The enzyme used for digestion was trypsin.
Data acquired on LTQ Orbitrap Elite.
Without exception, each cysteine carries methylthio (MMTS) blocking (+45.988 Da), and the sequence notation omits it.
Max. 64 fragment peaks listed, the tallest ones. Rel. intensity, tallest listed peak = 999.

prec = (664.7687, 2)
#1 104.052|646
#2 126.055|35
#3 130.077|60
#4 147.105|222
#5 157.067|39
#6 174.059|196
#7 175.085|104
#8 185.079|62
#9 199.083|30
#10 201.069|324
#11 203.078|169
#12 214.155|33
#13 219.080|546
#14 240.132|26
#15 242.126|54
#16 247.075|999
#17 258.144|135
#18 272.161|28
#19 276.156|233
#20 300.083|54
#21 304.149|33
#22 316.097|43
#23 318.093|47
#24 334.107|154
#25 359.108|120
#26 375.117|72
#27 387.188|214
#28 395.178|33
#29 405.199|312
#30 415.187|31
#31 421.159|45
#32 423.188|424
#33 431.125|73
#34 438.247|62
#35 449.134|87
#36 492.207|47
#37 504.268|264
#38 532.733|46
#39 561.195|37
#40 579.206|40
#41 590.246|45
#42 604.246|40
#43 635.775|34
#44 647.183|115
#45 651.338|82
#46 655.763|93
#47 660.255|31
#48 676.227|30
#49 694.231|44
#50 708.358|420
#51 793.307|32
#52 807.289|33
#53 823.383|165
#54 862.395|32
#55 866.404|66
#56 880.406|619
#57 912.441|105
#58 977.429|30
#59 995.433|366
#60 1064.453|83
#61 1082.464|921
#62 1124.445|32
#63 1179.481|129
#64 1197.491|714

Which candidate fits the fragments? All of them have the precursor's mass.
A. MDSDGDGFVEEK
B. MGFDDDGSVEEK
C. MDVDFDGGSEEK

A, that is, MDSDGDGFVEEK.

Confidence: near certain
Matched peaks: 104.052 (immonium M); 219.080 (a2); 247.075 (b2); 258.144 (y2-H2O); 276.156 (y2); 300.083 (DSD-H2O internal); 316.097 (b3-H2O); 318.093 (DSD internal); 334.107 (b3); 375.117 (DSDG internal); 387.188 (y3-H2O); 405.199 (y3); 431.125 (b4-H2O); 449.134 (b4); 504.268 (y4); 532.733 (y10-H2O++); 590.246 (y11-H2O++); 651.338 (y5); 655.763 (p-H2O++); 708.358 (y6); 823.383 (y7); 862.395 (y8-H2O); 880.406 (y8); 977.429 (y9-H2O); 995.433 (y9); 1064.453 (y10-H2O); 1082.464 (y10); 1179.481 (y11-H2O); 1197.491 (y11)